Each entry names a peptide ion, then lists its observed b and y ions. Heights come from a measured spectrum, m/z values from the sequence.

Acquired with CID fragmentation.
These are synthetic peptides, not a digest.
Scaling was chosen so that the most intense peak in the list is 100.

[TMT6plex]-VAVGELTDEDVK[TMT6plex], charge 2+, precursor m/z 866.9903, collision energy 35
329.239	26	b1
376.276	26	y1
400.276	41	b2
475.344	100	y2
499.344	35	b3
556.366	11	b4
589.311	1	y8++
590.371	17	y3
685.408	41	b5
702.875	2	y11++
719.414	59	y4
798.492	25	b6
834.441	17	y5
899.540	12	b7
935.488	27	y6
1014.567	58	b8
1048.572	28	y7
1143.609	14	b9
1177.615	9	y8
1234.636	59	y9
1258.636	91	b10
1333.705	23	y10
1357.705	17	b11
1404.742	38	y11

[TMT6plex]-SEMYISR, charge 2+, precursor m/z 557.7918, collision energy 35
175.119	20	y1
262.151	5	y2
317.202	11	b1
335.173	5	y5++
375.235	6	y3
399.694	1	y6++
446.245	51	b2
538.298	16	y4
577.285	36	b3
669.339	52	y5
740.349	100	b4
798.381	16	y6
853.433	77	b5
940.465	55	b6

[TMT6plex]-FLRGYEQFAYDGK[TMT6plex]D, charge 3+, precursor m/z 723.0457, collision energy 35
323.716	2	b3++
332.179	1	y4++
352.226	2	b4++
377.239	2	b1
413.711	2	y5++
433.758	4	b5++
449.229	1	y6++
490.323	5	b2
491.303	6	y2
498.279	18	b6++
522.764	2	y7++
548.324	65	y3
562.309	23	b7++
586.793	6	y8++
635.843	43	b8++
646.424	14	b3
651.314	5	y9++
663.351	36	y4
671.361	39	b9++
703.445	10	b4
732.846	2	y10++
752.893	16	b10++
761.357	5	y11++
810.406	100	b11++
826.414	29	y5
838.917	6	b12++
839.407	8	y12++
866.509	3	b5
895.949	3	y13++
897.452	20	y6
995.551	5	b6
1017.546	1	b13++
1044.520	6	y7
1123.610	4	b7
1172.578	3	y8
1270.678	4	b8
1341.715	4	b9
1464.684	2	y10
1619.806	1	b11

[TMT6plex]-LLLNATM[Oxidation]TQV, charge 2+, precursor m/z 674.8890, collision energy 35
246.145	8	y2
343.254	22	b1
347.193	16	y3
456.338	32	b2
494.228	19	y4
569.422	41	b3
595.276	30	y5
683.465	22	b4
754.502	41	b5
780.356	19	y7
855.550	27	b6
893.440	14	y8
1002.586	100	b7
1006.524	8	y9
1103.633	27	b8

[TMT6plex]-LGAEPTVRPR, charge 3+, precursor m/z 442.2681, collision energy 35
175.119	3	y1
264.174	1	y4++
272.172	5	y2
314.698	2	y5++
343.254	3	b1
363.224	100	y6++
400.276	4	b2
428.273	18	y3
463.264	1	y8++
471.313	12	b3
491.775	9	y9++
527.341	7	y4
575.843	4	b9++
600.355	62	b4
628.389	2	y5
725.442	3	y6

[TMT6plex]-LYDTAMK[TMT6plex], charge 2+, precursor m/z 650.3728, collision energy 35
343.254	19	b1
376.276	17	y1
506.318	12	b2
507.316	17	y2
578.353	11	y3
621.345	100	b3
679.401	86	y4
722.392	7	b4
793.429	12	b5
794.428	24	y5
924.470	9	b6
957.491	33	y6

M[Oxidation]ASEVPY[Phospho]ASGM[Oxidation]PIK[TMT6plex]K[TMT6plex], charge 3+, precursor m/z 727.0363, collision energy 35
376.276	2	y1
435.154	4	b4
472.339	3	y4++
534.223	11	b5
574.367	2	y6++
617.883	3	y7++
653.402	1	y8++
774.917	8	y9++
823.443	100	y10++
872.977	19	y11++
874.305	4	b7
937.499	4	y12++
981.015	8	y13++

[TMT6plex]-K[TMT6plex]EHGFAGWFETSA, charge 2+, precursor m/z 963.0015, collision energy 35
554.246	1	y5
564.832	14	b6++
587.428	15	b1
593.343	23	b7++
605.270	1	y11++
686.382	48	b8++
716.471	15	b2
740.325	2	y6
759.917	30	b9++
797.346	3	y7
824.438	100	b10++
853.530	22	b3
868.384	8	y8
874.962	56	b11++
910.551	8	b4
918.478	76	b12++
1015.452	1	y9
1057.620	14	b5
1072.473	3	y10
1128.657	14	b6
1185.678	5	b7
1209.532	10	y11
1338.575	2	y12
1371.757	6	b8
1518.826	1	b9

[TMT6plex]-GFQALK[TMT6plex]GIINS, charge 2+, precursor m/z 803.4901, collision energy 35
287.192	2	b1
434.260	6	b2
487.316	1	y7++
552.352	21	b6++
562.319	12	b3
580.863	39	b7++
586.864	3	y9++
633.356	14	b4
637.405	65	b8++
660.398	2	y10++
693.947	65	b9++
746.440	17	b5
750.969	100	b10++
860.540	12	y6
973.624	8	y7
1044.661	8	y8
1103.698	4	b6
1160.719	2	b7
1172.720	4	y9
1273.803	3	b8
1319.788	2	y10
1386.887	1	b9

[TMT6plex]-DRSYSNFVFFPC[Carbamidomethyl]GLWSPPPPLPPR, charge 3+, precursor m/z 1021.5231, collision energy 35
338.711	3	y6++
345.197	3	b1
369.224	10	y3
376.200	17	b4++
387.237	7	y7++
435.763	14	y8++
476.738	7	b6++
550.272	10	b7++
579.361	7	y5
599.806	24	b8++
628.861	7	y11++
673.341	45	b9++
676.414	14	y6
737.387	7	y13++
746.875	59	b10++
751.394	10	b4
773.467	28	y7
785.914	41	y14++
795.401	7	b11++
838.426	14	b5
859.448	21	y15++
870.520	97	y8
875.416	14	b12++
903.927	21	b13++
932.982	10	y16++
952.469	14	b6
957.552	72	y9
960.469	83	b14++
982.516	21	y17++
1053.509	45	b15++
1056.050	7	y18++
1097.025	100	b16++
1099.537	14	b7
1113.072	7	y19++
1143.631	34	y10
1145.551	17	b17++
1156.588	3	y20++
1194.078	3	b18++
1198.605	21	b8
1238.120	3	y21++
1242.604	3	b19++
1256.715	10	y11
1281.636	7	y22++
1291.130	3	b20++
1313.736	14	y12
1345.674	24	b9
1347.672	28	b21++
1359.686	14	y23++
1396.199	7	b22++
1444.725	10	b23++
1473.767	7	y13
1492.742	41	b10
1570.820	41	y14
1717.888	3	y15
1864.957	3	y16

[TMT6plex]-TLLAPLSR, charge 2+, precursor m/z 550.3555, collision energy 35
175.119	13	y1
262.151	3	y2
331.218	26	b1
444.302	39	b2
472.288	28	y4
543.325	30	y5
557.386	32	b3
628.423	100	b4
656.409	33	y6
725.476	3	b5
769.493	41	y7
838.560	27	b6
925.592	24	b7

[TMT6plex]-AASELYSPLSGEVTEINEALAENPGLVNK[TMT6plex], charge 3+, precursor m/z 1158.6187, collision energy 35
372.244	2	b2
376.276	4	y1
428.776	3	y6++
459.276	1	b3
485.798	2	y7++
490.319	21	y2
585.838	1	y9++
588.319	9	b4
589.387	14	y3
642.380	3	y10++
677.898	2	y11++
701.403	11	b5
702.471	11	y4
742.420	3	y12++
759.493	9	y5
855.983	7	y14++
856.545	100	y6
864.466	41	b6
951.498	43	b7
970.588	56	y7
1020.562	1	y17++
1085.084	2	y18++
1099.631	30	y8
1113.594	5	y19++
1161.635	4	b9
1170.668	24	y9
1213.652	2	y21++
1248.667	6	b10
1262.179	3	y22++
1283.752	7	y10
1305.689	2	b11
1354.789	6	y11
1387.226	2	y24++
1434.731	10	b12
1443.769	6	y25++
1483.832	2	y12
1533.800	13	b13
1587.324	1	y28++
1597.875	3	y13
1634.848	4	b14
1763.890	6	b15
1876.974	8	b16

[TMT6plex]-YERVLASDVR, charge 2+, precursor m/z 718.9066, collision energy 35
274.187	50	y2
522.276	3	b2
582.317	7	b8++
631.851	2	b9++
660.367	1	y6
678.377	1	b3
759.436	2	y7
915.537	2	y8
1048.599	1	b7
1163.626	100	b8
1262.694	3	b9

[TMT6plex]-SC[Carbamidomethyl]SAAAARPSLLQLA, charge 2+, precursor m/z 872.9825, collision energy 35
317.202	4	b1
444.282	1	y4
449.279	3	y8++
477.233	5	b2
502.761	5	b8++
564.265	7	b3
594.803	2	b10++
634.870	7	y13++
635.302	15	b4
644.398	1	y6
651.345	10	b11++
706.339	19	b5
707.887	16	b12++
714.885	1	y14++
741.451	10	y7
771.917	100	b13++
777.376	17	b6
828.459	63	b14++
848.413	15	b7
897.552	6	y8
968.589	10	y9
1004.514	16	b8
1039.626	14	y10
1110.663	17	y11
1181.700	9	y12
1268.732	12	y13
1301.683	3	b11
1414.767	9	b12
1428.763	11	y14
1542.826	2	b13